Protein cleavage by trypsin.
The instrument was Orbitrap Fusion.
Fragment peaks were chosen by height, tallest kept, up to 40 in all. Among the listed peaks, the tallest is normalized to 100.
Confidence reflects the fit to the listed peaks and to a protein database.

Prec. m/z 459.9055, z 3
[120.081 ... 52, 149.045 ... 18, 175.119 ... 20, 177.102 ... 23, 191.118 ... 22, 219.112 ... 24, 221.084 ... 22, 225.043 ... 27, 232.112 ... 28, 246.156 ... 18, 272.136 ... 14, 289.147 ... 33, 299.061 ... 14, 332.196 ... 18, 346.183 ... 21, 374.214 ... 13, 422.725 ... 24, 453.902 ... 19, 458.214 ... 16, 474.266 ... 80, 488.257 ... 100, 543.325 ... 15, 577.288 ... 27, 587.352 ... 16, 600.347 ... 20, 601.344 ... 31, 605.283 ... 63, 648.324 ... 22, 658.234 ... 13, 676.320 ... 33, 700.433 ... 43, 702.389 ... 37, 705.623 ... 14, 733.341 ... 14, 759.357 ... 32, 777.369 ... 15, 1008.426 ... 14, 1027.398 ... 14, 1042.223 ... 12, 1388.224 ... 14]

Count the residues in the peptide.
The peptide is 11 residues long.

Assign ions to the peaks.
- 175.119: y1 +R
- 246.156: y2 +A
- 374.214: y3 +Q
- 488.257: y4 +N
- 601.344: y5 +L
- 702.389: y6 +T
- 272.136: b2 +RD
- 458.214: b3 +W
- 605.283: b4 +F
- 676.320: b5 +A
- 777.369: b6 +T
- 759.357: b6-H2O
- 577.288: a4
- 648.324: a5
- 453.902: precursor-H2O³⁺
- 120.081: imm(F)

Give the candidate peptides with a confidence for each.
RDWFATLNQAR
Confidence: confident
Could also be: -
Probably co-isolated: FALLPTTR, 2+, precursor 459.77. Ions: b2 219.112, b3 332.196, y4 474.266, y5 587.352, y6 700.433